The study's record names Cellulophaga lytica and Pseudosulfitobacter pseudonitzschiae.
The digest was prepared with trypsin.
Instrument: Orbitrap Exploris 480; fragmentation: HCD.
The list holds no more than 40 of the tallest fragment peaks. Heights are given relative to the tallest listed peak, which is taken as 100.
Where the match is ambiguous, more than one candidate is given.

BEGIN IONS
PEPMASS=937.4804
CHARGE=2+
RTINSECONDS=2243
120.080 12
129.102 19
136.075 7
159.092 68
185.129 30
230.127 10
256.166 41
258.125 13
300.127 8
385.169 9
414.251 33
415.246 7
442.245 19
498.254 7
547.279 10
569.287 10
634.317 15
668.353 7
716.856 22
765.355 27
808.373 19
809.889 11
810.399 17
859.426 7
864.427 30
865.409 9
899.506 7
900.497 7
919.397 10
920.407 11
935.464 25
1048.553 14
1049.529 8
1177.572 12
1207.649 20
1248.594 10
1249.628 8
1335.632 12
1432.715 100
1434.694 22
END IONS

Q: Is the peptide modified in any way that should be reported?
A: None to report.

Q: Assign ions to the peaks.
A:
y6: 547.279
y7 +S: 634.317
y8 +M: 765.355
y9 +V: 864.427
y10 +A: 935.464
y11 +L: 1048.553
y12 +E: 1177.572
y15 +PSA: 1432.715
y15^2: 716.856
y16^2 +W: 809.889
b2 +IA: 185.129
b3 +A: 256.166
b4 +W: 442.245
y1-H2O: 129.102
a4: 414.251
internal AW-CO: 230.127
internal AW: 258.125
internal PSAE: 385.169
internal PSAEL: 498.254
immonium W: 159.092

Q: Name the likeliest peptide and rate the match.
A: IAAWPSAELAVMSGNSAAK (confidence 0.99)

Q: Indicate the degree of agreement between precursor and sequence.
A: theoretical_mz=937.4775; error=+3.1 ppm.

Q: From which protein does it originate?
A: Methylcrotonoyl-CoA carboxylase (Celly_2700, F0RAF4, Cellulophaga lytica), residues 440 to 458.